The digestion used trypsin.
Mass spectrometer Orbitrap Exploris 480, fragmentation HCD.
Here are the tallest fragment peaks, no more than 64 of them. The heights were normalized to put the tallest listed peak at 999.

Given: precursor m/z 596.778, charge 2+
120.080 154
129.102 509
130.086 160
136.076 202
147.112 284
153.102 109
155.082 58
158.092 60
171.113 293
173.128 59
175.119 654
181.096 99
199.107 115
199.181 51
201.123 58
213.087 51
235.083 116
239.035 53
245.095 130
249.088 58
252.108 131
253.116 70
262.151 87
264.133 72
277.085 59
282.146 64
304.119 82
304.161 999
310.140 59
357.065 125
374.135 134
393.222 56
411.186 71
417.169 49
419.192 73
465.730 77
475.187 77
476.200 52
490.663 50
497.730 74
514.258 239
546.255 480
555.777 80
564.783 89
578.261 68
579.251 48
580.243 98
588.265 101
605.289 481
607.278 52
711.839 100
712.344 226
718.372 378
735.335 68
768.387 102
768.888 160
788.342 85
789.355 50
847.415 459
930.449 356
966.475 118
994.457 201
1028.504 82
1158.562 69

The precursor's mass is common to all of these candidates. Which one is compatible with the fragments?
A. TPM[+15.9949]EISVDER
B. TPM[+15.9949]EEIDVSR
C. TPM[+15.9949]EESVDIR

TPM[+15.9949]EISVDER, labeled A. Matching b and y ions: 12 for A, 9 for B and 8 for C.

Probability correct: 0.99
Peak labels: 158.092 = y1-NH3; 171.113 = a2; 173.128 = internal-IS-CO; 175.119 = y1; 181.096 = b2-H2O; 199.107 = b2; 201.123 = internal-IS; 245.095 = internal-PM[+15.9949]; 277.085 = internal-M[+15.9949]E; 282.146 = b3-CH4SO; 304.161 = y2; 374.135 = internal-PM[+15.9949]E; 411.186 = b4-CH4SO; 419.192 = y3; 465.730 = y8-CH4SO 2+; 475.187 = b4; 497.730 = y8 2+; 514.258 = y9-CH4SO 2+; 546.255 = y9 2+; 564.783 = prec-CH4SO 2+; 588.265 = b5; 605.289 = y5; 718.372 = y6; 847.415 = y7; 930.449 = y8-CH4SO; 994.457 = y8